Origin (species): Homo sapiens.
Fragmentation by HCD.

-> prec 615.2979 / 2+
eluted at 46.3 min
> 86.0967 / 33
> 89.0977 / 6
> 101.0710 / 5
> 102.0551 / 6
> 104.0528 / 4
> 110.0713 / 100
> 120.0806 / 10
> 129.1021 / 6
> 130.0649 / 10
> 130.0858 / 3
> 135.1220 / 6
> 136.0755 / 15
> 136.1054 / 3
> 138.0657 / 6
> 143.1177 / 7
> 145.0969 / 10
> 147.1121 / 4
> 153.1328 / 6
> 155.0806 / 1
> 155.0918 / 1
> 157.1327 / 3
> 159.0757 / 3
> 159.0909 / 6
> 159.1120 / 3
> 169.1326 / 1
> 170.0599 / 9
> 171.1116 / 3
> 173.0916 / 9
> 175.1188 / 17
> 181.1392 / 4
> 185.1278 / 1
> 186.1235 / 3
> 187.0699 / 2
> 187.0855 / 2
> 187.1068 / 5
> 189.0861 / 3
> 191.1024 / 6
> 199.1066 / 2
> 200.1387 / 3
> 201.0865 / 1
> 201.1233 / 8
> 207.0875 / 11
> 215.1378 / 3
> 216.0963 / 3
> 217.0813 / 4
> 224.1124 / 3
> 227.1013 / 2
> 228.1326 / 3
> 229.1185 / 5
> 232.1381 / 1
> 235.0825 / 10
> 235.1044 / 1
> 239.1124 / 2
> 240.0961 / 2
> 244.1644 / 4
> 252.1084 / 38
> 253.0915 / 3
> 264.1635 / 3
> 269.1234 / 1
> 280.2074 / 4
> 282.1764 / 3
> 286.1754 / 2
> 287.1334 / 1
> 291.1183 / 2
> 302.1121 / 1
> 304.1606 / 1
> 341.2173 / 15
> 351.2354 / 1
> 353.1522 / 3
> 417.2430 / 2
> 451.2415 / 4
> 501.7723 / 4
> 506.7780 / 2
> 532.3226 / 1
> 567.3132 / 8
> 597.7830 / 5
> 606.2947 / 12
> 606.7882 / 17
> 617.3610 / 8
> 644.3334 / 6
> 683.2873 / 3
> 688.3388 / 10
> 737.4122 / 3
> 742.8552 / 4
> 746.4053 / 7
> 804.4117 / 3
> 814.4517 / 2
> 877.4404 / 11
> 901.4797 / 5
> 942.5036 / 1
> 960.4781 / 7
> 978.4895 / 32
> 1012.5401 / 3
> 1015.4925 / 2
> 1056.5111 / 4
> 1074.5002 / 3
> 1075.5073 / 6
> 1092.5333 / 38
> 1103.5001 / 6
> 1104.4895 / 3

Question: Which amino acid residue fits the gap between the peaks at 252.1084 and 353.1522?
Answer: Observed difference: 101.0438. Matching residue: threonine (T). Residue mass: 101.0477.

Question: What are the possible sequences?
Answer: HNTMESLLER (99%)

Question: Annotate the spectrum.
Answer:
y1+	175.1188
y2+	304.1606
y3+	417.2430
y5+	617.3610
y6+	746.4053
y7+	877.4404
y8+	978.4895
y9+	1092.5333
b2+	252.1084
b3+	353.1522
y2-NH3+	287.1334
y8-H2O+	960.4781
y9-NH3+	1075.5073
b2-NH3+	235.0825
a2+	224.1124
precursor-H2O++	606.2947
precursor-NH3++	606.7882
internal ES-CO	189.0861
internal SL	201.1233
internal NT	216.0963
internal ES	217.0813
immonium L/I	86.0967
immonium E	102.0551
immonium M	104.0528
immonium H	110.0713